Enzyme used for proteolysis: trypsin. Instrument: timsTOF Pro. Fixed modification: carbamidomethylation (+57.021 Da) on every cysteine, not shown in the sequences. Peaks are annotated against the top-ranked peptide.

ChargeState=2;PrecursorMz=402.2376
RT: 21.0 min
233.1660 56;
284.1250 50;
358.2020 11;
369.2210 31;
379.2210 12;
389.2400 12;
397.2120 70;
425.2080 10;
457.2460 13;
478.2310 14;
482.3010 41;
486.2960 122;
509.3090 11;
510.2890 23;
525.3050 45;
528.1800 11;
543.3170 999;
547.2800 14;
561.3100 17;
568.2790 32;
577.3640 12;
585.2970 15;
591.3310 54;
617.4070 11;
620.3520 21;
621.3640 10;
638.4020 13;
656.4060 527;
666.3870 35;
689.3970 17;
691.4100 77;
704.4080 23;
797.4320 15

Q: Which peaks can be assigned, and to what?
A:
389.24  y3 +ELK
486.30  y4 +P
543.32  y5 +G
656.41  y6 +L
525.31  y5-H2O
233.17  a2
284.13  int(GPE)

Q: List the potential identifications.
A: FLGPELK - firm, 99%

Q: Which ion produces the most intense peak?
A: Ion: y5. m/z: 543.3170. Corresponds to the last 5 residues (GPELK), charge 1+.

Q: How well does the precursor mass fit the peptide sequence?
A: The calculated m/z comes out at 402.2367, for an error of +2.2 ppm.

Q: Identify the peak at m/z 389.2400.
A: The peak at m/z 389.2400 is y3: the last 3 residues (ELK), charge 1+.